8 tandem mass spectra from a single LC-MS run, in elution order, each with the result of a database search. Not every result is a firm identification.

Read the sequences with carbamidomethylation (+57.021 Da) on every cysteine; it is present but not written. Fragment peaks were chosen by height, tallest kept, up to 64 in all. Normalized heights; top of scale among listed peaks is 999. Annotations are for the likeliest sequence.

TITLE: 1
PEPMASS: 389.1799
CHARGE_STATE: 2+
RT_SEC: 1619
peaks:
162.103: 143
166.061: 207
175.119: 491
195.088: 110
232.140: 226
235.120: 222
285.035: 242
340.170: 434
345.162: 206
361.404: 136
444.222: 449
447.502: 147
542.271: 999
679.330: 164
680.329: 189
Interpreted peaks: y(1) at 175.119 | y(2) at 232.140 | y(4) at 444.222
Putative peptide: FADPDGR
Estimated probability: 65%
Not ruled out: something else 35%

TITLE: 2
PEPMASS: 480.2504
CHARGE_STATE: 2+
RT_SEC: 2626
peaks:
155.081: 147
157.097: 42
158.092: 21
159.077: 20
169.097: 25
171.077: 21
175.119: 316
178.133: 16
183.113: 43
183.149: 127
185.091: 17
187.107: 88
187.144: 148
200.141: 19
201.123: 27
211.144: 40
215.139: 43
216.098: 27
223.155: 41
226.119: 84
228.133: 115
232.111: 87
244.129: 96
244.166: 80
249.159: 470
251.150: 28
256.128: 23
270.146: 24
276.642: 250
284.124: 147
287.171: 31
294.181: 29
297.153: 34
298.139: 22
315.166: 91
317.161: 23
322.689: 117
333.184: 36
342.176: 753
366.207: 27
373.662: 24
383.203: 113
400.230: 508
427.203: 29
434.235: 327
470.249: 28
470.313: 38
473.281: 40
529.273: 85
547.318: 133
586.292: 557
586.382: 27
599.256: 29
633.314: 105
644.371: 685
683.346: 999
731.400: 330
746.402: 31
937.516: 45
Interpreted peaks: y(1) at 175.119 | y(3) at 400.230 | y(4) at 529.273 | y(5) at 586.292 | y(6) at 683.346 | y(6)²⁺ at 342.176 | y(1)-NH3 at 158.092 | y(3)-NH3 at 383.203 | a(2) at 249.159 | int PG at 155.081 | int PQ at 226.119 | int PGE at 284.124
Putative peptide: LYPGEPQR
Estimated probability: 95%
Formula: C43H66N12O13 | Backbone bonds with an ion: 5 of 7 | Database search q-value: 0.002 | Protein: DNA polymerase I (polA, Q9HT80) | Location: 263-270
Further peaks fit a co-eluting peptide: AGVSPITASR/2 at m/z 479.77, with b(3) at 228.133 | b(4) at 315.166 | y(4) at 434.235 | y(5) at 547.318 | y(6) at 644.371 | y(7) at 731.400

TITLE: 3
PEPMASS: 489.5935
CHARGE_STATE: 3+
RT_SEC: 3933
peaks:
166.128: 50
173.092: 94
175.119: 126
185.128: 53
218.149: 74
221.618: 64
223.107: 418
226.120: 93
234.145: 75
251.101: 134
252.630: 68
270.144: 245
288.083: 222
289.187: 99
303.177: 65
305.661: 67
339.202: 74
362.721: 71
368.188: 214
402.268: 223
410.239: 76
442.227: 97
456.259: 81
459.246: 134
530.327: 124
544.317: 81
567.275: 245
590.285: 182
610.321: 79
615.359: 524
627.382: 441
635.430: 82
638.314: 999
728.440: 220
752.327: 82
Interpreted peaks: no assignments
Putative peptide: unassigned

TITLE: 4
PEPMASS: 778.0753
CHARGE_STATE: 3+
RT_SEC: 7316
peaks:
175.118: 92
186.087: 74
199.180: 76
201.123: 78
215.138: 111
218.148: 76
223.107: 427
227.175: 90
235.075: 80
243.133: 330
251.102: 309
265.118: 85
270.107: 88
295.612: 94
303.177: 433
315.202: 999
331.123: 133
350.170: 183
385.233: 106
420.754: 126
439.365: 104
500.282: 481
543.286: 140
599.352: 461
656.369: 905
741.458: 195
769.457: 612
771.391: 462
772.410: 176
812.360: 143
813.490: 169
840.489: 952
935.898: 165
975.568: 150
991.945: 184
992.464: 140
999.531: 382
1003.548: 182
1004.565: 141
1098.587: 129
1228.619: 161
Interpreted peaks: no assignments
Putative peptide: no peptide assigned

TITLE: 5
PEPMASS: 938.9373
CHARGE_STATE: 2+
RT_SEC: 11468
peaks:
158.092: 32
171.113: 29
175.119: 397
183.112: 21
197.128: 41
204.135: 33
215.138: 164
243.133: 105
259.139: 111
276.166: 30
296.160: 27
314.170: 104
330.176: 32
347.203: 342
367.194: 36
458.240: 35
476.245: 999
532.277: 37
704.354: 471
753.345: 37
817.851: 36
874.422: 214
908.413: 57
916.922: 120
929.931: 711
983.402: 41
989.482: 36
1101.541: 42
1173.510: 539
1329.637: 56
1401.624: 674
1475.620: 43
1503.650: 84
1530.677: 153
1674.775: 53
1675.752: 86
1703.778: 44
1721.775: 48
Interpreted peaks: no assignments
Putative peptide: no reliable match

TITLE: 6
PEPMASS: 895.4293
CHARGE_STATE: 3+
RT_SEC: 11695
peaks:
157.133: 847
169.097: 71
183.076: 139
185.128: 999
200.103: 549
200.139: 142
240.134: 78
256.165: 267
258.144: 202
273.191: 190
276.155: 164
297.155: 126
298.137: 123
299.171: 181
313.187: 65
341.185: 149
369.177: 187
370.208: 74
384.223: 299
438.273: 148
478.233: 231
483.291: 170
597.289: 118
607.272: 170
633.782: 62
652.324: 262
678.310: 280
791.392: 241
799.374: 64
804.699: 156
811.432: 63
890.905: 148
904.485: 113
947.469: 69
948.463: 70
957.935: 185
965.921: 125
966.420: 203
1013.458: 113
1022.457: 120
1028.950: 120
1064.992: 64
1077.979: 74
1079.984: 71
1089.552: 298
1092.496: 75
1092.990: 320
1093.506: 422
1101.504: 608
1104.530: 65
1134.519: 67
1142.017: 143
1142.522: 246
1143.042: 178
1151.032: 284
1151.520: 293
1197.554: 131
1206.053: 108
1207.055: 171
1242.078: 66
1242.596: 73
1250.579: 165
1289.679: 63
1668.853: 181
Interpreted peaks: no assignments
Putative peptide: no peptide assigned

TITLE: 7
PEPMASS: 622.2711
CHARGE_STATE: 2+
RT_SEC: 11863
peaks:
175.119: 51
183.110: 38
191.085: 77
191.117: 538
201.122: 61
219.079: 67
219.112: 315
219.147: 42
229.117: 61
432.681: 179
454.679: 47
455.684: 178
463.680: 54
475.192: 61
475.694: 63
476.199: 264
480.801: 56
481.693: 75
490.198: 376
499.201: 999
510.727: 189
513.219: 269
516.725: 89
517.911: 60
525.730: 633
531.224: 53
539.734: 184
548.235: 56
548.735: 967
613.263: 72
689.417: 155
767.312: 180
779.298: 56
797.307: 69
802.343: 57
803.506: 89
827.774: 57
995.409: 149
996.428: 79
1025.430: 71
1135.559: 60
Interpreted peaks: no assignments
Putative peptide: unidentified

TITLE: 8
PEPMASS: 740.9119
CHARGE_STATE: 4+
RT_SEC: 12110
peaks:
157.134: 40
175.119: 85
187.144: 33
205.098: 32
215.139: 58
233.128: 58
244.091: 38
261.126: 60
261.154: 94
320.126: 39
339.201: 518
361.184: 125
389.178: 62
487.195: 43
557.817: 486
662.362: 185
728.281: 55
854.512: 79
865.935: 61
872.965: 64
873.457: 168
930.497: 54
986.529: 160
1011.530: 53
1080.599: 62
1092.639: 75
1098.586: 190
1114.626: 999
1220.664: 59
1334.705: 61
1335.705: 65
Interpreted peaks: no assignments
Putative peptide: none found

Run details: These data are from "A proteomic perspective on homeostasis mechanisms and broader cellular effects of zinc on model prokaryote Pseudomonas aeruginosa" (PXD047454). Sample source (organism): Pseudomonas aeruginosa PAO1. The sample: material: cells; medium: M9 minimal medium; time: 16 h (mid-log phase). Protease used: trypsin. Data acquired on Q Exactive.